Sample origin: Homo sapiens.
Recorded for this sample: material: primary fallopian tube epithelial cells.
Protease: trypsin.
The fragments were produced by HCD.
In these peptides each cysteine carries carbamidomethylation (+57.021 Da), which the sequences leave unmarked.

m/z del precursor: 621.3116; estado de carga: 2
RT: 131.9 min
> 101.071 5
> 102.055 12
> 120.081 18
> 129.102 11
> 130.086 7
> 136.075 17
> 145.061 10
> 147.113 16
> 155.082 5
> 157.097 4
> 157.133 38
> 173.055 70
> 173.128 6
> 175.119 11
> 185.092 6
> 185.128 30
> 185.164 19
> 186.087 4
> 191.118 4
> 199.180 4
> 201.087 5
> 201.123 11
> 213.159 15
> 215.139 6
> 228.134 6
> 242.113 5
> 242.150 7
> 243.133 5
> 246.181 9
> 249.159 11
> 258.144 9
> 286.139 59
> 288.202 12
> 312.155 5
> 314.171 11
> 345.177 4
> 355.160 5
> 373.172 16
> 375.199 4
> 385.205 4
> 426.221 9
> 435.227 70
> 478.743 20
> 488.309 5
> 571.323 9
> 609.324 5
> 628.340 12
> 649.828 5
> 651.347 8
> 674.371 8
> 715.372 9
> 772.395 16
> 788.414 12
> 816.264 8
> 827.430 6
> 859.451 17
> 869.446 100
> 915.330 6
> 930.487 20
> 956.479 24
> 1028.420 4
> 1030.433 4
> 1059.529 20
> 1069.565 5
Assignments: y1 at 175.12, y2 at 288.20, y5 at 571.32, y6 at 628.34, y7 at 715.37, y8 at 772.40, y9 at 869.45, y9^2 at 435.23, y10 at 956.48, y10^2 at 478.74, y11 at 1069.57, b1 at 173.06, b2 at 286.14, b3 at 373.17, y9-H2O^2 at 426.22, b3-H2O at 355.16, a1 at 145.06, a2 at 258.14, a3 at 345.18, int. PG at 155.08, int. SP-CO at 157.10, int. IS-CO at 173.13, int. SP at 185.09, int. IS at 201.12, int. EI-CO at 215.14, int. SPG at 242.11, int. EI at 243.13, immonium E at 102.06
Proposed peptide: [Carbamyl]-EISPGSGPGEIR - secure, 99%
PTMs: carbamylation on the N-terminus
Chemical formula: C51H84N16O20
Calculated mass: 1240.6048 Da
Mass error: +3.1 ppm
Source protein: Band 4.1-like protein 2 (EPB41L2, O43491)
Location: 713-724
Protein's organism: Homo sapiens
Neutral mass: 1240.609 Da
Stretches of unproven order: P8-E10